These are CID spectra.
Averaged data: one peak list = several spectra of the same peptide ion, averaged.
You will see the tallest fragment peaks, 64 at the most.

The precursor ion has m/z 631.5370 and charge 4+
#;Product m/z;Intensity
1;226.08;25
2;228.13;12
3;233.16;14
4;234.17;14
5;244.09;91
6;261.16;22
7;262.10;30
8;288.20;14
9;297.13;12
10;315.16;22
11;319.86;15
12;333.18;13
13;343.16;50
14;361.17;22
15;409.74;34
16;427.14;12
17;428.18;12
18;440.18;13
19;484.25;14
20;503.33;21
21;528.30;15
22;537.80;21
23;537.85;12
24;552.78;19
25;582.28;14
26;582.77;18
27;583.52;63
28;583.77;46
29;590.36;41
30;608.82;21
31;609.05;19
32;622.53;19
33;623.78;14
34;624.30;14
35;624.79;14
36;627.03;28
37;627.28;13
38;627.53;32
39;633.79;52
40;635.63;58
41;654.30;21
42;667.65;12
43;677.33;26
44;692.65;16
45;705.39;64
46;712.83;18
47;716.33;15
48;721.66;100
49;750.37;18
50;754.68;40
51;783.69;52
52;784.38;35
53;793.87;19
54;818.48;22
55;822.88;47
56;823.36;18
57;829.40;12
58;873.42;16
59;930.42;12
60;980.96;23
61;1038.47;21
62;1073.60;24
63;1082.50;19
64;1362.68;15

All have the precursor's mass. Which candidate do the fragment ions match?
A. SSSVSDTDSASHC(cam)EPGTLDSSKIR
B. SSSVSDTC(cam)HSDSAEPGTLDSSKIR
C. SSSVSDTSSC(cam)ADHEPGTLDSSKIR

SSSVSDTDSASHC(cam)EPGTLDSSKIR, candidate A. b and y ion matches: 22 for A, 17 for B and 17 for C.

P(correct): 99%
Ions assigned: 721.66 is y20+++, 244.09 is b3-H2O, 705.39 is y6, 783.69 is b23+++, 343.16 is b4-H2O, 590.36 is y5, 754.68 is y21+++, 409.74 is y7++, 627.53 is prec-NH3++++ isotope, 262.10 is b3, 627.03 is prec-H2O++++, 1073.60 is y10, 980.96 is y18++, 361.17 is b4, 818.48 is y7, 1038.47 is y19++, 654.30 is y18+++, 503.33 is y4, 793.87 is y14++, 750.37 is y13++, 692.65 is y19+++, 1362.68 is y12, 528.30 is y10-H2O++, 288.20 is y2, 484.25 is PGTLD internal, 582.28 is y16+++, 333.18 is a4, 627.28 is prec-NH3++++, 427.14 is HC(cam)E internal, 829.40 is y15++, 930.42 is y17++